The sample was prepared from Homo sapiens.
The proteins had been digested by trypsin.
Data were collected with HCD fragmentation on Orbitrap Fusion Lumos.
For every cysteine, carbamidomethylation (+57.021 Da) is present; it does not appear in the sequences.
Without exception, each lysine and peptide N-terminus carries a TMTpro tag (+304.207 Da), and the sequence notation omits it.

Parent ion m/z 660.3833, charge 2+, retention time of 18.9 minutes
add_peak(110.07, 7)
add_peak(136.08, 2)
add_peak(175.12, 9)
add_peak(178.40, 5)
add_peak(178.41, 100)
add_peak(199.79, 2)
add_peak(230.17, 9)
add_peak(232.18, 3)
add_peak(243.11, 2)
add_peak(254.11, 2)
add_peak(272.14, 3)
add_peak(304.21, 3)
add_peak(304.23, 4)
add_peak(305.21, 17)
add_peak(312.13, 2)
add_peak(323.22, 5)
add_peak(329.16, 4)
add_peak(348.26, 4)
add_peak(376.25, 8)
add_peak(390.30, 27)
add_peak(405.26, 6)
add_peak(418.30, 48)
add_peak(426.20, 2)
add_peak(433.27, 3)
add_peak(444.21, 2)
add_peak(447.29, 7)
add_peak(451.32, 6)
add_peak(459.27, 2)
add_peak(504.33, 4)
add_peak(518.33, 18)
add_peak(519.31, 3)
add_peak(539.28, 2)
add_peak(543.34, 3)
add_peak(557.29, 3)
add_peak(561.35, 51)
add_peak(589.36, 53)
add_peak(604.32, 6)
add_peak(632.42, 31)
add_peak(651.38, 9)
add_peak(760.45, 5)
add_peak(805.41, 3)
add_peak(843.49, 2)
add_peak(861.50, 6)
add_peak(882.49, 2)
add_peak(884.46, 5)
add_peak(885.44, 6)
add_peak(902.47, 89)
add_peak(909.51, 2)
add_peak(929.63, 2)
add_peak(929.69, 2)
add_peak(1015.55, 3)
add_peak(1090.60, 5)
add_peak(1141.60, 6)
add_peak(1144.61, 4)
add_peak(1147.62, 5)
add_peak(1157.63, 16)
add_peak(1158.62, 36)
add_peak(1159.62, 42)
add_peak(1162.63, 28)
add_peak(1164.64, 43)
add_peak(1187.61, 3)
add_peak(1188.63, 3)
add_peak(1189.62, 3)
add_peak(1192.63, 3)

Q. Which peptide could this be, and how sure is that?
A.
* IPSSATIGNR - very high, 99%

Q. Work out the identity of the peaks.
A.
- 175.12: y1
- 272.14: y2-NH3
- 305.21: intact tag
- 329.16: y3-NH3
- 390.30: a1
- 418.30: b1
- 444.21: int PSSAT
- 459.27: y4
- 557.29: int PSSATI
- 651.38: precursor-H2O++
- 760.45: b5
- 805.41: y8
- 843.49: b6-H2O
- 861.50: b6
- 884.46: y9-H2O
- 885.44: y9-NH3
- 902.47: y9

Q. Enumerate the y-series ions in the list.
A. y1, y4, y8 and y9.

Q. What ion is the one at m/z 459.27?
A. The peak at m/z 459.27 is the ion y4, which here means the last 4 residues (IGNR), charge 1+.

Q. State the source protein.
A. Junctional adhesion molecule A (F11R, Q9Y624), residues 139 to 148.

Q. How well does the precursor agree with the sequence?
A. Error in ppm: -0.7 (calculated m/z 660.3838).